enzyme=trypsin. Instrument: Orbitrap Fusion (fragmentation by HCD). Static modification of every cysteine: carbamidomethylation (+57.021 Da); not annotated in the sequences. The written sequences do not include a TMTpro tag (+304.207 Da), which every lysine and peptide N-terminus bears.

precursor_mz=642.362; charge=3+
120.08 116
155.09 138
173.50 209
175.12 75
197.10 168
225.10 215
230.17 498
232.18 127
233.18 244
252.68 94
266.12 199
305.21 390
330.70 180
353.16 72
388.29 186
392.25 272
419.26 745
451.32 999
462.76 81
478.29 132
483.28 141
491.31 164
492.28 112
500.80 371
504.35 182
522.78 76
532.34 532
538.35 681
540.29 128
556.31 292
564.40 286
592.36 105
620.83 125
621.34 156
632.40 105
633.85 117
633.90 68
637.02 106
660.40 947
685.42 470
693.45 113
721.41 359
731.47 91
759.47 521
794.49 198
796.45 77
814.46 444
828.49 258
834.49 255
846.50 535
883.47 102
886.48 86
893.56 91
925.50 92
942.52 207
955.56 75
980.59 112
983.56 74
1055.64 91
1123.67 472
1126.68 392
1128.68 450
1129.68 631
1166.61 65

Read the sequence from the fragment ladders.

Precursor neutral mass is 1924.064 Da (m/z 642.362, charge state 3+).

From a start of water plus a proton (19.018), the y ions read from the C-terminal end:
y1 451.32: +432.30 = K(+304.21)
y2 538.35: +87.03 = S
y3 685.42: +147.07 = F
y4 814.46: +129.04 = E
y5 942.52: +128.06 = Q
y7 1166.61: +224.09 = maybe H + S; order not shown
From the end of the y ladder to the whole peptide (MH+): 758.46 = an open gap

From a start of one proton (1.007), the b ions read from the N-terminal end:
b1 419.26: +418.25 = N with the terminal +304.21
b2 532.34: +113.08 = L/I
b3 660.40: +128.06 = Q
b4 759.47: +99.07 = V
b5 846.50: +87.03 = S
b6 983.56: +137.06 = H

Result: NIQVSHQEFSK, 1924.066 Da (calculated). The mass differences alone cannot distinguish L from I.

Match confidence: high
Annotation: 451.32: y1; 538.35: y2; 685.42: y3; 814.46: y4; 942.52: y5; 540.29: y6^2; 1166.61: y7; 419.26: b1; 532.34: b2; 660.40: b3; 759.47: b4; 846.50: b5; 983.56: b6; 492.28: b6^2; 556.31: b7^2; 620.83: b8^2; 796.45: y4-H2O; 925.50: y5-NH3; 462.76: y5-H2O^2; 828.49: b5-H2O; 483.28: b6-H2O^2; 504.35: a2; 632.40: a3; 731.47: a4; 955.56: a6; 197.10: SH-CO internal; 225.10: SH internal; 266.12: HQ internal; 353.16: SHQ internal; 120.08: F immonium; 305.21: tag ion; 621.34: b8^2 13C